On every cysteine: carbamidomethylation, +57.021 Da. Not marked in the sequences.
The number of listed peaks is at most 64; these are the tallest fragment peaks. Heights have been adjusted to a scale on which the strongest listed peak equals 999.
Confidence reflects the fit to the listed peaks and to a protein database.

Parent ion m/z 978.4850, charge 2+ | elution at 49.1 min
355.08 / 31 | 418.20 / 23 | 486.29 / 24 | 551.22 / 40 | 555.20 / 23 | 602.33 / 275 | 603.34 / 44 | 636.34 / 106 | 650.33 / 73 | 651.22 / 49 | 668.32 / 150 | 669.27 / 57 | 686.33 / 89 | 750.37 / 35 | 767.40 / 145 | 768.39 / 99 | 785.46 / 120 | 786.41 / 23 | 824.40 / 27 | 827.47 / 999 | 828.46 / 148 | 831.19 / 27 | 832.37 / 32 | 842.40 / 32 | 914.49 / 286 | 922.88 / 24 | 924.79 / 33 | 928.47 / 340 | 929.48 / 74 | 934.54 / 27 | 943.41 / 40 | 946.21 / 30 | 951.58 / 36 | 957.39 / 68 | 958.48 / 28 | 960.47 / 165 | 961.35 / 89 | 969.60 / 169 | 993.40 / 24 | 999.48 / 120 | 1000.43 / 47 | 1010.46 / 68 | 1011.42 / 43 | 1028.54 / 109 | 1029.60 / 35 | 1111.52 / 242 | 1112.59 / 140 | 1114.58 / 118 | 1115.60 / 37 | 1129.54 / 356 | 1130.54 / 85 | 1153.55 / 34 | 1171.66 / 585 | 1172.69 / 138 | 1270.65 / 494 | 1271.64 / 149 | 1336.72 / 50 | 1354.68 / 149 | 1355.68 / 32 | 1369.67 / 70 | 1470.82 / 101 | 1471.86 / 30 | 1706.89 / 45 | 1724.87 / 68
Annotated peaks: b3-H2O (355.08); y4 (418.20); b4 (486.29); y6 (602.33); y6 isotope (603.34); b6-H2O (668.32); b6 (686.33); b7-H2O (767.40); b7 (785.46); b7 isotope (786.41); b8-H2O (824.40); y8 (827.47); y8 isotope (828.46); b8 (842.40); y9 (928.47); b9 (957.39); b9 isotope (958.48); p-H2O²⁺ (969.60); y10 (999.48); y10 isotope (1000.43); b10-H2O (1010.46); b10 (1028.54); b10 isotope (1029.60); b11-H2O (1111.52); y11 (1114.58); y11 isotope (1115.60); b11 (1129.54); b11 isotope (1130.54); y12-H2O (1153.55); y12 (1171.66); y12 isotope (1172.69); y13 (1270.65); y13 isotope (1271.64); b13-H2O (1336.72); b13 (1354.68); b13 isotope (1355.68); y14 (1369.67); y15 (1470.82); y15 isotope (1471.86); b17-H2O (1706.89); b17 (1724.87)
Sequence: EENITVVGDATPQPSSVGR
Match probability: 99%
Matched intensity: 79%
Bond coverage: 11 of 18
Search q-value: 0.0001
Organism: Escherichia coli
Measured neutral mass: 1954.955 Da

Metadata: Sample origin: Escherichia coli. Conditions of this sample: method: C18 nanoLC, Orbitrap Fusion Lumos, positive mode, DDA CID. Enzyme used for proteolysis: trypsin. Fragmented by CID. Fragment m/z values are accurate only to about 0.5.